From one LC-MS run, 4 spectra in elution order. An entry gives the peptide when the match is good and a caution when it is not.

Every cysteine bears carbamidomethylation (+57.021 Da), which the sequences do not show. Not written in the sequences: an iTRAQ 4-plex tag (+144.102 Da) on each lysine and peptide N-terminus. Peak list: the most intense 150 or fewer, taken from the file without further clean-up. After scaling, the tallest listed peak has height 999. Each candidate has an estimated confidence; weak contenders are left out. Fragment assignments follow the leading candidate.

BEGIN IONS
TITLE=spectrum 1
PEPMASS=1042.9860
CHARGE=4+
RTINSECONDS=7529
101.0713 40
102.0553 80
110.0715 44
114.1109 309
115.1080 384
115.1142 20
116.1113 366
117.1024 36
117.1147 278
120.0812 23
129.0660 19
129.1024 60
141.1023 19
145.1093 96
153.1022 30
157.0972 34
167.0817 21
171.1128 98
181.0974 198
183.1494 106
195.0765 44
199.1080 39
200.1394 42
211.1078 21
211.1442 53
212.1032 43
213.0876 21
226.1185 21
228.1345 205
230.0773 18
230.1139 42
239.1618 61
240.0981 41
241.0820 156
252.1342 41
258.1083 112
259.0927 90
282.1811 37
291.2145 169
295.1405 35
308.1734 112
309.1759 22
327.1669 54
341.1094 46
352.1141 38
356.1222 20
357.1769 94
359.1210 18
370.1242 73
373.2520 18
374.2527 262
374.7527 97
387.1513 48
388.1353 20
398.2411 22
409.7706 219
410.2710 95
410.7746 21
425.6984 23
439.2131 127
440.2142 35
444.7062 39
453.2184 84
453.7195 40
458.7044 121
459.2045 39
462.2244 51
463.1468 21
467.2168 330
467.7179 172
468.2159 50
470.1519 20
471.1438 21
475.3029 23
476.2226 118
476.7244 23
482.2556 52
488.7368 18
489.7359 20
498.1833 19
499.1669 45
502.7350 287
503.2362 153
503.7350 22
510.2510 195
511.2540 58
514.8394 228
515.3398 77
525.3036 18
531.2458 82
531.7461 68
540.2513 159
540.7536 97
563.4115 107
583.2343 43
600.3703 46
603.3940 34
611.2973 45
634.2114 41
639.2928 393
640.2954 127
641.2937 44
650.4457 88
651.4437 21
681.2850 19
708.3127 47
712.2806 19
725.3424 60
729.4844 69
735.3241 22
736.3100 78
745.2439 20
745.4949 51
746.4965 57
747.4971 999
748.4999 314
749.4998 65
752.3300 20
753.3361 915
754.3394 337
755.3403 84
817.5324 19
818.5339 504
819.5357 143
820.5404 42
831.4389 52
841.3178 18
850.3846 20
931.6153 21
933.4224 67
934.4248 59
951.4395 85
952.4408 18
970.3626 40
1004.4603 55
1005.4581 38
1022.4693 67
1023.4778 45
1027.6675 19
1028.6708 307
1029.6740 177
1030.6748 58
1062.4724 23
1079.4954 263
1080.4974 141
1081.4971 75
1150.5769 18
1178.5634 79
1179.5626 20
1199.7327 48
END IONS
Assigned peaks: 291.2145 (y1 +K); 563.4115 (y2 +K); 650.4457 (y3 +S); 747.4971 (y4 +P); 374.2527 (y4²⁺); 818.5339 (y5 +A); 409.7706 (y5²⁺); 931.6153 (y6 +I); 1028.6708 (y7 +P); 514.8394 (y7²⁺); 1199.7327 (y9 +GN); 600.3703 (y9²⁺); 308.1734 (b1 +Y); 439.2131 (b2 +M); 510.2510 (b3 +A); 639.2928 (b4 +E); 753.3361 (b5 +N); 729.4844 (y4-H2O); 831.4389 (y13-H2O²⁺); 735.3241 (b5-H2O); 736.3100 (b5-NH3); 482.2556 (a3); 611.2973 (a4); 725.3424 (a5); 129.0660 (int(AG)); 129.1024 (int(GV-CO)); 157.0972 (int(GV)); 183.1494 (int(PI-CO)); 200.1394 (int(VQ-CO)); 211.1442 (int(PI)); 212.1032 (int(NP)); 228.1345 (int(VQ)); 230.0773 (int(DN)); 230.1139 (int(QE-CO)); 240.0981 (int(QE-H2O)); 241.0820 (int(EE-H2O)); 258.1083 (int(QE)); 259.0927 (int(EE)); 282.1811 (int(PIA)); 341.1094 (int(EDN-H2O)); 357.1769 (int(VQE)); 359.1210 (int(EDN)); 370.1242 (int(EEE-H2O)); 387.1513 (int(QEE)); 388.1353 (int(EEE)); 101.0713 (immonium Q); 102.0553 (immonium E); 145.1093 (intact tag); 114.1109 (reporter ion); 115.1080 (reporter ion); 115.1142 (reporter ion); 116.1113 (reporter ion); 117.1024 (reporter ion); 117.1147 (reporter ion); 309.1759 (b1 isotope); 374.7527 (y4²⁺ isotope); 410.2710 (y5²⁺ isotope); 410.7746 (y5²⁺ 2nd isotope); 440.2142 (b2 isotope); 511.2540 (b3 isotope); 515.3398 (y7²⁺ isotope); 640.2954 (b4 isotope); 641.2937 (b4 2nd isotope); 651.4437 (y3 isotope); 748.4999 (y4 isotope); 749.4998 (y4 2nd isotope); 754.3394 (b5 isotope); 755.3403 (b5 2nd isotope); 819.5357 (y5 isotope); 820.5404 (y5 2nd isotope); 1029.6740 (y7 isotope); 1030.6748 (y7 2nd isotope)
What it could be:
- YMAENP[+15.9949]T[+79.9663]AGVVQEEEEDNLEYDSDGNPIAPSKK as its M+1 isotope 0.70
- YMAENPT[+79.9663]AGVVQEEEEDNLEYDSDGNP[+15.9949]IAPSKK as its M+1 isotope 0.20

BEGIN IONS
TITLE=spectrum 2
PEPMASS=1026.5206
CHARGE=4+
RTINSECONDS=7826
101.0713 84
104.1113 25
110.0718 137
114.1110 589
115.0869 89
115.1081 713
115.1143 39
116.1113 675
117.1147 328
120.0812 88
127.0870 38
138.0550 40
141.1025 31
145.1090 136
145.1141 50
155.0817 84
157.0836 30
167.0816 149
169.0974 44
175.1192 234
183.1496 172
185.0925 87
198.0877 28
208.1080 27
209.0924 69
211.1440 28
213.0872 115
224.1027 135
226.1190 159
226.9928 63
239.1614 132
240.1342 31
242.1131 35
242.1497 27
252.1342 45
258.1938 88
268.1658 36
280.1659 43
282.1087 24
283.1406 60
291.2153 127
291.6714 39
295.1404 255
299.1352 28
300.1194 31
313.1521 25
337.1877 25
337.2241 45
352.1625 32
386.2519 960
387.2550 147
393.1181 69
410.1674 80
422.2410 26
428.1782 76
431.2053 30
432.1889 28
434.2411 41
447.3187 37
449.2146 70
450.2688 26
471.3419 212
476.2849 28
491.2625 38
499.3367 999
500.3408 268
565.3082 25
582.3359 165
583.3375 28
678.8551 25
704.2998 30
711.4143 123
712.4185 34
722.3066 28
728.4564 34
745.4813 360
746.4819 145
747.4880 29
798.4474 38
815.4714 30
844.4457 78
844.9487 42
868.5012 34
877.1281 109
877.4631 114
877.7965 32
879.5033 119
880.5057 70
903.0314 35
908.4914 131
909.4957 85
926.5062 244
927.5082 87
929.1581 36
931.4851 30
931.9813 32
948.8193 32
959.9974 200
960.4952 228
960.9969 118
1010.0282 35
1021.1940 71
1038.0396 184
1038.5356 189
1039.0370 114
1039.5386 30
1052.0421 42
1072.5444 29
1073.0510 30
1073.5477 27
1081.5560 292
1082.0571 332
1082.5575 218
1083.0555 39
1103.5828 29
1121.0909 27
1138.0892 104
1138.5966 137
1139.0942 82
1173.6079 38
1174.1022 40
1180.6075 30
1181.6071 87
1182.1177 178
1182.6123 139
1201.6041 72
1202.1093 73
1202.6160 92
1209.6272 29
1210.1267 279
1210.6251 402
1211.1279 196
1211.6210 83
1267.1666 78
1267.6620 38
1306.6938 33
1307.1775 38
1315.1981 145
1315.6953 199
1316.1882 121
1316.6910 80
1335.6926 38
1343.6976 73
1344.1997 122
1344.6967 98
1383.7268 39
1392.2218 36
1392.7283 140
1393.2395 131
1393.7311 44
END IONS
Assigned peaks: 175.1192 (y1 +R); 447.3187 (y2 +K); 745.4813 (y5 +NAL); 1103.5828 (y8 +NED); 844.4457 (y14²⁺); 931.4851 (y16²⁺ +SS); 959.9974 (y17²⁺ +G); 1038.0396 (y19²⁺ +GV); 1081.5560 (y20²⁺ +S); 1138.0892 (y21²⁺ +L); 1181.6071 (y22²⁺ +S); 1210.1267 (y23²⁺ +G); 1315.1981 (y25²⁺ +PL); 877.1281 (y25³⁺); 1343.6976 (y26²⁺ +G); 1392.2218 (y27²⁺ +P); 258.1938 (b1 +I); 386.2519 (b2 +Q); 499.3367 (b3 +I); 711.4143 (b5 +PD); 798.4474 (b6 +S); 926.5062 (b7 +Q); 728.4564 (y5-NH3); 422.2410 (y6-NH3²⁺); 678.8551 (y10-NH3²⁺); 1072.5444 (y20-H2O²⁺); 1306.6938 (y25-NH3²⁺); 1383.7268 (y27-NH3²⁺); 908.4914 (b7-H2O); 471.3419 (a3); 127.0870 (int(PG-CO)); 155.0817 (int(PG)); 183.1496 (int(IP-CO)); 185.0925 (int(PD-CO)); 211.1440 (int(IP)); 213.0872 (int(PD)); 226.1190 (int(QP)); 242.1497 (int(QI)); 252.1342 (int(PGP)); 268.1658 (int(GPL)); 282.1087 (int(PDS-H2O)); 295.1404 (int(SQP-H2O)); 300.1194 (int(PDS)); 313.1521 (int(SQP)); 393.1181 (int(PQS[+79.9663])); 428.1782 (int(PDSQ)); 101.0713 (immonium Q); 145.1090 (intact tag); 114.1110 (reporter ion); 115.1081 (reporter ion); 115.1143 (reporter ion); 116.1113 (reporter ion); 117.1147 (reporter ion); 387.2550 (b2 isotope); 500.3408 (b3 isotope); 712.4185 (b5 isotope); 746.4819 (y5 isotope); 747.4880 (y5 2nd isotope); 844.9487 (y14²⁺ isotope); 877.4631 (y25³⁺ isotope); 877.7965 (y25³⁺ 2nd isotope); 909.4957 (b7-H2O isotope); 927.5082 (b7 isotope); 931.9813 (y16²⁺ isotope); 960.4952 (y17²⁺ isotope); 960.9969 (y17²⁺ 2nd isotope); 1038.5356 (y19²⁺ isotope); 1039.0370 (y19²⁺ 2nd isotope); 1039.5386 (y19²⁺ 3rd isotope); 1073.0510 (y20-H2O²⁺ isotope); 1073.5477 (y20-H2O²⁺ 2nd isotope); 1082.0571 (y20²⁺ isotope); 1082.5575 (y20²⁺ 2nd isotope); 1083.0555 (y20²⁺ 3rd isotope); 1138.5966 (y21²⁺ isotope); 1139.0942 (y21²⁺ 2nd isotope); 1182.1177 (y22²⁺ isotope); 1182.6123 (y22²⁺ 2nd isotope); 1210.6251 (y23²⁺ isotope); 1211.1279 (y23²⁺ 2nd isotope); 1211.6210 (y23²⁺ 3rd isotope); 1315.6953 (y25²⁺ isotope); 1316.1882 (y25²⁺ 2nd isotope); 1316.6910 (y25²⁺ 3rd isotope); 1344.1997 (y26²⁺ isotope); 1344.6967 (y26²⁺ 2nd isotope); 1392.7283 (y27²⁺ isotope); 1393.2395 (y27²⁺ 2nd isotope); 1393.7311 (y27²⁺ 3rd isotope)
What it could be:
- IQIPDSQPQS[+79.9663]PGPLGSLSGVGSSGGLSNRNEDNALKR as its M+2 isotope 0.90

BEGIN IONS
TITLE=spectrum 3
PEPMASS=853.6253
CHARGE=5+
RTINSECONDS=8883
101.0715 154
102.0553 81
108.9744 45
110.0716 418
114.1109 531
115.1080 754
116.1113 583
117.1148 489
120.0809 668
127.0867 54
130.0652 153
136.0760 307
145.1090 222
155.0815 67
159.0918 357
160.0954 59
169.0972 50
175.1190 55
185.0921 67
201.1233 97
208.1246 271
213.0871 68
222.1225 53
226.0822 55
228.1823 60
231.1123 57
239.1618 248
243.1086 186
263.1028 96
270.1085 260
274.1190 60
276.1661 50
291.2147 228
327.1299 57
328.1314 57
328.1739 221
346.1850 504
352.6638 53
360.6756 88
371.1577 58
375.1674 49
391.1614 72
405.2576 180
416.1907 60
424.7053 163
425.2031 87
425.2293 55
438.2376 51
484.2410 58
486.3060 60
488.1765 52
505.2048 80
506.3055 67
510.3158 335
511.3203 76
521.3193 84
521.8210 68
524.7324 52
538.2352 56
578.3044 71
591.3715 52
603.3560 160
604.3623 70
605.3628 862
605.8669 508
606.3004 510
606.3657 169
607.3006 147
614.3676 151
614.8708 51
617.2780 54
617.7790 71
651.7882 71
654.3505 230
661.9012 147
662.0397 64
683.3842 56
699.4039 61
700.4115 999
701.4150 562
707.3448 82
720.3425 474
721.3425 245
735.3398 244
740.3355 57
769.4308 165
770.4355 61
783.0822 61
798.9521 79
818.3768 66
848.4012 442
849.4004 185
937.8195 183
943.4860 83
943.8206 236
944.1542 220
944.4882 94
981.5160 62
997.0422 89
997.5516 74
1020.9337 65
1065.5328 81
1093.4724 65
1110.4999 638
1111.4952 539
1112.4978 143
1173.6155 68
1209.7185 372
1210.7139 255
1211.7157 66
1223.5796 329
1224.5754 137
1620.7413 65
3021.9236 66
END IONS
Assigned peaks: 291.2147 (y1 +K); 405.2576 (y2 +N); 506.3055 (y3 +T); 603.3560 (y4 +P); 700.4115 (y5 +P); 654.3505 (y9²⁺); 346.1850 (b3 +GGS); 606.3004 (b5 +PY); 720.3425 (b6 +N); 848.4012 (b7 +Q); 1110.4999 (b9 +FD); 1223.5796 (b10 +I); 683.3842 (y5-NH3); 769.4308 (y6-H3PO4); 521.3193 (y7-H3PO4²⁺); 1209.7185 (y9-H3PO4); 605.3628 (y9-H3PO4²⁺); 661.9012 (y10-H3PO4²⁺); 997.0422 (y17-H3PO4²⁺); 328.1739 (b3-H2O); 425.2293 (b4-H2O); 1093.4724 (b9-NH3); 578.3044 (a5); 127.0867 (int(PG-CO)); 155.0815 (int(PG)); 169.0972 (int(PA)); 185.0921 (int(SP)); 243.1086 (int(NQ)); 263.1028 (int(FD)); 270.1085 (int(PGD)); 274.1190 (int(SW)); 371.1577 (int(PGDT)); 375.1674 (int(PYN)); 391.1614 (int(QFD)); 484.2410 (int(PGDTL)); 505.2048 (int(NQFD)); 101.0715 (immonium Q); 110.0716 (immonium H); 120.0809 (immonium F); 136.0760 (immonium Y); 159.0918 (immonium W); 145.1090 (intact tag); 114.1109 (reporter ion); 115.1080 (reporter ion); 116.1113 (reporter ion); 117.1148 (reporter ion); 160.0954 (immonium W isotope); 521.8210 (y7-H3PO4²⁺ isotope); 604.3623 (y4 isotope); 605.8669 (y9-H3PO4²⁺ isotope); 606.3657 (y9-H3PO4²⁺ 2nd isotope); 607.3006 (b5 isotope); 701.4150 (y5 isotope); 721.3425 (b6 isotope); 770.4355 (y6-H3PO4 isotope); 849.4004 (b7 isotope); 997.5516 (y17-H3PO4²⁺ isotope); 1111.4952 (b9 isotope); 1112.4978 (b9 2nd isotope); 1210.7139 (y9-H3PO4 isotope); 1211.7157 (y9-H3PO4 2nd isotope); 1224.5754 (b10 isotope)
What it could be:
- GGSPYNQFDIIPGDTLGGHTGPAGDSWLPAKS[+79.9663]PPTNK as its M+2 isotope 0.90

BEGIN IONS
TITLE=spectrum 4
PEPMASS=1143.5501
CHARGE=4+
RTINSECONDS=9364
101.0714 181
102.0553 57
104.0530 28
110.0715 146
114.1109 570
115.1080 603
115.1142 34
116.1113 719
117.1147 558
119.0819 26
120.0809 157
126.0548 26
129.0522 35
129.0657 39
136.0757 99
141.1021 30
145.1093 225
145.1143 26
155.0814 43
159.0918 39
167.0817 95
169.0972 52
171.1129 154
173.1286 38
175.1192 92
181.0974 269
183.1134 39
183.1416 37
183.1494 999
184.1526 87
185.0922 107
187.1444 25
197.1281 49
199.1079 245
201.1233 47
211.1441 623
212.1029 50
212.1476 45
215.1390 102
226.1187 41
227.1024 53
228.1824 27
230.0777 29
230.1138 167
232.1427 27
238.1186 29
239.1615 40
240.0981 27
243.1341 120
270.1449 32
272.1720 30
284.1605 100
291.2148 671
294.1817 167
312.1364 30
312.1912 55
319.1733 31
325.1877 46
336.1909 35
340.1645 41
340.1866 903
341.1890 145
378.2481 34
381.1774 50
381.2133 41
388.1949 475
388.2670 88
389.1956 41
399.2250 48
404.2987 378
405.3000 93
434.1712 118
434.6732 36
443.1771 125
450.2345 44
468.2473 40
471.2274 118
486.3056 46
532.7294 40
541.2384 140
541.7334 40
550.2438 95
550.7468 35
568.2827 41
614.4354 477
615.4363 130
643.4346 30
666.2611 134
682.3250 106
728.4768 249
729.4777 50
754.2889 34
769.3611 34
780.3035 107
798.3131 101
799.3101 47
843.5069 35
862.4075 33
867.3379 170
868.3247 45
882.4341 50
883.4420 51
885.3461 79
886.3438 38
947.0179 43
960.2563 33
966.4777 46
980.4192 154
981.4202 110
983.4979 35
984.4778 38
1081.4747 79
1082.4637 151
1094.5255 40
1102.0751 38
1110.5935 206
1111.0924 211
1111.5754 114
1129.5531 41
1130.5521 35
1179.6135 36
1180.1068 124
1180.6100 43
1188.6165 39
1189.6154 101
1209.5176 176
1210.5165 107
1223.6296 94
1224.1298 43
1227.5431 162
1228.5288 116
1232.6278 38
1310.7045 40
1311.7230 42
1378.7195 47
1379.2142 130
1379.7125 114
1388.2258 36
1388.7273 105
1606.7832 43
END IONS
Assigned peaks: 291.2148 (y1 +K); 404.2987 (y2 +L); 614.4354 (y4 +PL); 728.4768 (y5 +N); 843.5069 (y6 +D); 1310.7045 (y11); 947.0179 (y16²⁺); 1110.5935 (y19²⁺ +PTE); 232.1427 (b1 +S); 319.1733 (b2 +S); 798.3131 (b6); 885.3461 (b7 +S); 1227.5431 (b10 +LTQ); 1102.0751 (y19-NH3²⁺); 1188.6165 (y21-H3PO4²⁺); 388.1949 (b3-H3PO4); 666.2611 (b5-H2O); 780.3035 (b6-H2O); 867.3379 (b7-H2O); 868.3247 (b7-NH3); 980.4192 (b8-H2O); 1081.4747 (b9-H2O); 1082.4637 (b9-NH3); 1129.5531 (b10-H3PO4); 1209.5176 (b10-H2O); 212.1029 (int(GPG)); 294.1817 (int(PTL-H2O)); 312.1912 (int(PTL)); 325.1877 (int(NPL)); 340.1866 (int(PIE)); 399.2250 (int(PTLS)); 468.2473 (int(QPIE)); 471.2274 (int(PIEM)); 568.2827 (int(PIEMP)); 101.0714 (immonium Q); 102.0553 (immonium E); 104.0530 (immonium M); 145.1093 (intact tag); 114.1109 (reporter ion); 115.1080 (reporter ion); 115.1142 (reporter ion); 116.1113 (reporter ion); 117.1147 (reporter ion); 341.1890 (int(PIE) isotope); 389.1956 (b3-H3PO4 isotope); 405.3000 (y2 isotope); 615.4363 (y4 isotope); 729.4777 (y5 isotope); 799.3101 (b6 isotope); 886.3438 (b7 isotope); 981.4202 (b8-H2O isotope); 1111.0924 (y19²⁺ isotope); 1130.5521 (b10-H3PO4 isotope); 1210.5165 (b10-H2O isotope)
What it could be:
- SSS[+79.9663]PTNSLTQPIEMPTLSSS[+79.9663]PTEERPTVGPGQQDNPLLK as its M+2 isotope 0.50
- SS[+79.9663]SPTNSLTQPIEMPTLSSS[+79.9663]PTEERPTVGPGQQDNPLLK as its M+2 isotope 0.15
- SSS[+79.9663]PTNSLTQPIEMPTLSS[+79.9663]SPTEERPTVGPGQQDNPLLK as its M+2 isotope 0.10

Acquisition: Species sampled: Mus musculus. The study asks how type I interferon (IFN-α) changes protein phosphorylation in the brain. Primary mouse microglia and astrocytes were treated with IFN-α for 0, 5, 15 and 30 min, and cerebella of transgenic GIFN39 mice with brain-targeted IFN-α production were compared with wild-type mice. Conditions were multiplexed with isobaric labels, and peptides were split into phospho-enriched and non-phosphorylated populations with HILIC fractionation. The sample: material: primary astrocytes; extract: singly phosphorylated peptides; fraction: 2. Enzyme used for proteolysis: trypsin. The data come from Q Exactive.